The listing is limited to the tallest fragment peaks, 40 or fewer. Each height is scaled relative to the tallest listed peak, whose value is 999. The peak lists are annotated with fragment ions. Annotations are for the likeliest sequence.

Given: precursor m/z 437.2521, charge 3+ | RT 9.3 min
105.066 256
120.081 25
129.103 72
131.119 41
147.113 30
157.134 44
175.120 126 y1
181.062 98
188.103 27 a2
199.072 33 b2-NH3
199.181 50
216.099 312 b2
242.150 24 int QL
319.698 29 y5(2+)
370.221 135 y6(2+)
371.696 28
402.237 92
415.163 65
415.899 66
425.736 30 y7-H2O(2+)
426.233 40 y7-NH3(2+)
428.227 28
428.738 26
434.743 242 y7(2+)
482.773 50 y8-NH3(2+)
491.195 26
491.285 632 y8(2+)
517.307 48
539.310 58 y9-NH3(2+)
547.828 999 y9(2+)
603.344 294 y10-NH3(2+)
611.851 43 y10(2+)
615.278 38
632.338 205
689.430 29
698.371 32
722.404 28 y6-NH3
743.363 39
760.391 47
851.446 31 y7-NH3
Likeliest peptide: SQLLETAHRVR (confidence 0.99)
PTMs: none
Formula: C55H96N20O17
Precursor error: +6.3 ppm
Bond coverage: 7 of 10
Species: Acididesulfobacillus acetoxydans
Neutral mass: 1308.734 Da

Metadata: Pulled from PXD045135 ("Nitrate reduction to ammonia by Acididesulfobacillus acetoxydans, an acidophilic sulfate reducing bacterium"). Taxon: Acididesulfobacillus acetoxydans. Sample details: strain: DSM 29876; material: cells; medium: anoxic basal medium with glycerol and yeast extract; time: mid-exponential phase; treatment: sulfate as electron acceptor (20 mM sulfate). The enzyme used for digestion was trypsin. These are HCD spectra acquired on Orbitrap Exploris 480.